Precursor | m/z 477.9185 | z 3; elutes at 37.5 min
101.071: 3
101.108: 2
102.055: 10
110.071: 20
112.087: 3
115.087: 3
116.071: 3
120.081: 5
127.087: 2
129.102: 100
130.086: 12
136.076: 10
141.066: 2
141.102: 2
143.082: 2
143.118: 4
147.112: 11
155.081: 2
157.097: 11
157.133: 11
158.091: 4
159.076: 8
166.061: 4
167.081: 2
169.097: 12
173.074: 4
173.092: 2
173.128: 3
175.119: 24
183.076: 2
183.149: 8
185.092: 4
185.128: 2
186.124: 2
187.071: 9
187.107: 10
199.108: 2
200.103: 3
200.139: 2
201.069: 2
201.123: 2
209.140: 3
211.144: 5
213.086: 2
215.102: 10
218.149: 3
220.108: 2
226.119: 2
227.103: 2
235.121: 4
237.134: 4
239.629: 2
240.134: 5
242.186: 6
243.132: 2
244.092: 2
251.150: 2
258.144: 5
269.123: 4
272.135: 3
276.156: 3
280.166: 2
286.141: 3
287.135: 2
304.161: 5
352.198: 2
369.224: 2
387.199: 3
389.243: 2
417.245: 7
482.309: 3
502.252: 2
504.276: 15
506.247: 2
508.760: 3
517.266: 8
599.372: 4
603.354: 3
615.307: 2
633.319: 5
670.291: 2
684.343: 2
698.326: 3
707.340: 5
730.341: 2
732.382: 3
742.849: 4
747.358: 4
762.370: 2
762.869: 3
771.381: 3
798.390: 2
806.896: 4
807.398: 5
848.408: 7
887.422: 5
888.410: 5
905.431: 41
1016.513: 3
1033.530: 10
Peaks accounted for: y1 +R at 175.12; y2 +E at 304.16; y3 +L at 417.25; y4 +S at 504.28; y5 +E at 633.32; y6 +N at 747.36; y7 +T at 848.41; y8 +G at 905.43; y9 +K at 1033.53; y9^2 at 517.27; b2 +VD at 215.10; b3 +A at 286.14; y1-17 at 158.09; y2-17 at 287.14; y5-18 at 615.31; y6-17 at 730.34; y8-18 at 887.42; y8-17 at 888.41; a2 at 187.11; a3 at 258.14; imm K at 101.11; imm E at 102.06; imm R-17 at 112.09
Sequences that fit:
#1 VDALKGTNESLER	99%
Modified residues: none
Formula: C59H102N18O23
Theoretical neutral mass: 1430.7365 Da
Precursor error: -2.0 ppm
Matched intensity: 32%
Neutral mass: 1430.734 Da

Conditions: The sample is from Homo sapiens. Sample details: material: colon mucosa biopsy; clinical group: rheumatoid arthritis, gastrointestinal healthy; method: label-free LC-MS/MS, Q Exactive Plus, positive DDA. Precursors were fragmented using HCD.